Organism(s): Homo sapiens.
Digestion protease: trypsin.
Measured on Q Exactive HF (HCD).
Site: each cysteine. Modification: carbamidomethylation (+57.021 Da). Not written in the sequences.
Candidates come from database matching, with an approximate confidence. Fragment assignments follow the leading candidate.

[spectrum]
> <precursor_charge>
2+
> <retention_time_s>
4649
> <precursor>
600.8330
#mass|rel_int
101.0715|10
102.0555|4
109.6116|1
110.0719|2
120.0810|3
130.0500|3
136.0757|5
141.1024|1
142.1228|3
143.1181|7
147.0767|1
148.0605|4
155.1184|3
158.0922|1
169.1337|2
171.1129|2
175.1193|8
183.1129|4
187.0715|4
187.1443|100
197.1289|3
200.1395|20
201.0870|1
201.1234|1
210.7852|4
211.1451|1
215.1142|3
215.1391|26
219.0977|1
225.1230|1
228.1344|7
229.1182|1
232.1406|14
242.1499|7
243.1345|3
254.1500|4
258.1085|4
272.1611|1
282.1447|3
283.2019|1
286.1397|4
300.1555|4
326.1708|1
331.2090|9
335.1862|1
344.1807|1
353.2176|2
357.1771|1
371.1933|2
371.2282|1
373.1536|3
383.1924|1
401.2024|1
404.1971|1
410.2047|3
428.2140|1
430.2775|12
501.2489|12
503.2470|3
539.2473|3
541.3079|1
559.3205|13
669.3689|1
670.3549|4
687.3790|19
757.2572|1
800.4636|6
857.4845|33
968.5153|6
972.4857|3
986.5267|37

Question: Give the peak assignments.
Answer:
- y1, 175.12
- y2, 232.14
- y3, 331.21
- y4, 430.28
- y5, 559.32
- y6, 687.38
- y7, 800.46
- y8, 857.48
- y9, 986.53
- b2, 215.14
- b3, 344.18
- b4, 401.20
- y1-NH3, 158.09
- y2-NH3, 215.11
- y5-H2O, 541.31
- y6-H2O, 669.37
- y6-NH3, 670.35
- y6-H2O++, 335.19
- y9-H2O, 968.52
- b2-H2O, 197.13
- b3-H2O, 326.17
- b4-H2O, 383.19
- a2, 187.14
- int. GL-CO, 143.12
- int. GL, 171.11
- int. EG, 187.07
- int. EV-CO, 201.12
- int. LE-H2O, 225.12
- int. EV, 229.12
- int. LQ, 242.15
- int. LE, 243.13
- int. QE, 258.11
- int. LEG-H2O, 282.14
- int. LEG, 300.16
- int. QEV, 357.18
- int. LQE, 371.19
- int. EGLQ, 428.21
- imm(Q), 101.07
- imm(E), 102.06

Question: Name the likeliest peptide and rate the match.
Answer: {"TLEGLQEVVGR": "high, 99%"}